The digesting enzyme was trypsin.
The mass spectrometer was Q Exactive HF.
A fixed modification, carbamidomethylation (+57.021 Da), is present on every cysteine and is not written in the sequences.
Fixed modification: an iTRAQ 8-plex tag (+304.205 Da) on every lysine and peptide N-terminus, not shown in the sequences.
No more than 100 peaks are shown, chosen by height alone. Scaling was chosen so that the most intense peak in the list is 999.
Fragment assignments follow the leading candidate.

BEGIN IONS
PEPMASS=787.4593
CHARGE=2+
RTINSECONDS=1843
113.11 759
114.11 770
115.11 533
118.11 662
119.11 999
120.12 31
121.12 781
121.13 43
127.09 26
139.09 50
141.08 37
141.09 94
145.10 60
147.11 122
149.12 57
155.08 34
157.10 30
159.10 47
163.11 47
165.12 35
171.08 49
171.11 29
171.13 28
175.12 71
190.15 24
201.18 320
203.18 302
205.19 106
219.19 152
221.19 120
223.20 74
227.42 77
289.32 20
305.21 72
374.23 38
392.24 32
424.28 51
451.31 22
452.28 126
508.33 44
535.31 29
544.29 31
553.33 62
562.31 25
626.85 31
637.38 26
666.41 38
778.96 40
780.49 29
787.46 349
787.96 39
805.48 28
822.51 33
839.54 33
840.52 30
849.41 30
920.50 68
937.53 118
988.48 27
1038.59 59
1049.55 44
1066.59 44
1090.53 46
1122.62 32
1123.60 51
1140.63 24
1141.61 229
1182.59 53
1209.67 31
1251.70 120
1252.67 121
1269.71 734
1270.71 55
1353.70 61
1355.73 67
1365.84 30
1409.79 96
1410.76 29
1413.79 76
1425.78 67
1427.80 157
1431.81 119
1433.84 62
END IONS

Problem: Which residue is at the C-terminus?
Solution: Lysine, written K.

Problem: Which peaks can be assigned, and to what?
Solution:
y1 +K 451.31
y2 +G 508.33
y3 +E 637.38
y7 1122.62
b1 +F 452.28
b2 +T 553.33
b3 +L 666.41
b4 +R 822.51
b5 +D 937.53
b6 +E 1066.59
b7 +G 1123.60
b7++ 562.31
b2-H2O 535.31
b4-NH3 805.48
b5-NH3 920.50
b6-NH3 1049.55
a1 424.28
p-NH3++ 778.96
p++ 787.46
whole tag 305.21
reporter 113.11
reporter 114.11
reporter 115.11
reporter 118.11
reporter 119.11
reporter 120.12
reporter 121.12
p++ M+1 787.96

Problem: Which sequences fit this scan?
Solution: FTLRDEGK (prob. 0.99)

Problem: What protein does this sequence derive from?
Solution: G1 to S phase transition 1 (GSPT1, A0A452DZN0), residues 616 to 623; the same sequence is also encoded elsewhere (other genes: 5).

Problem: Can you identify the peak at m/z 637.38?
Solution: Identity of m/z 637.38: y3 - the last 3 residues (EGK), charge 1+.

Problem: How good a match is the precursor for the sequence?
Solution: m/z (calc) = 787.4615; error = -2.8 ppm.

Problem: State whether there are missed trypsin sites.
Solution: The sequence shows 1: after R4.